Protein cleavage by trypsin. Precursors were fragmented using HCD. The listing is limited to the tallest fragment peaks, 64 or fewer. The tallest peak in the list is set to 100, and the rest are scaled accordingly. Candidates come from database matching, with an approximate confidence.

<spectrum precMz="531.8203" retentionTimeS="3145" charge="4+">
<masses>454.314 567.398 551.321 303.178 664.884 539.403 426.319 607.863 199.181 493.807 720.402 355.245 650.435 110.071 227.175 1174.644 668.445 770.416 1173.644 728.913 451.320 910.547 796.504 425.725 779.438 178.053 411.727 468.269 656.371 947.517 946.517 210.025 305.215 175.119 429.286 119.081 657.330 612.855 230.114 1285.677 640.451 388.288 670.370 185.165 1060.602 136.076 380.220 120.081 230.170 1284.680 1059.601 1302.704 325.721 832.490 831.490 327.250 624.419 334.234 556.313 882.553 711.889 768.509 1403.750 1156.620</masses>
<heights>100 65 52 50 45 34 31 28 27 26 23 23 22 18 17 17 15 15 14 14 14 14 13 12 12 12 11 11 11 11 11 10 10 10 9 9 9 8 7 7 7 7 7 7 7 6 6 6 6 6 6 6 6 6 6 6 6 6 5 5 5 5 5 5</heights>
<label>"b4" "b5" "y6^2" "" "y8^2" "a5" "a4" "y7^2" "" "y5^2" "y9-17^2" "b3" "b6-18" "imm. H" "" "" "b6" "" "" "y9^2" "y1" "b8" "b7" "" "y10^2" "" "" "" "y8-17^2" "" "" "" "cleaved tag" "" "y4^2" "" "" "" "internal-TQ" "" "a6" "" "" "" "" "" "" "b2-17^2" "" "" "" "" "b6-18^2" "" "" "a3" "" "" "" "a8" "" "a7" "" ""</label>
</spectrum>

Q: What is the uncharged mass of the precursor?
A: 2123.252 Da, obtained as 4 × (m/z − 1.00728).

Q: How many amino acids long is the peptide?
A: A total of 15 residues.

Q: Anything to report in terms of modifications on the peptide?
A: Yes: a TMTpro tag on K15.

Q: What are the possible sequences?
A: RVVVITQNIDELHRK[TMTpro]
Chance of being right: 99%

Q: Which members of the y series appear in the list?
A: y1, y4, y5, y6, y7, y8, y9 and y10.

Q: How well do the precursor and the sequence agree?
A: The error is +1.0 ppm relative to the theoretical m/z of 531.8198.

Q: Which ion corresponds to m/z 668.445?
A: mz=668.445; ion=b6; description=the first 6 residues (RVVVIT), charge 1+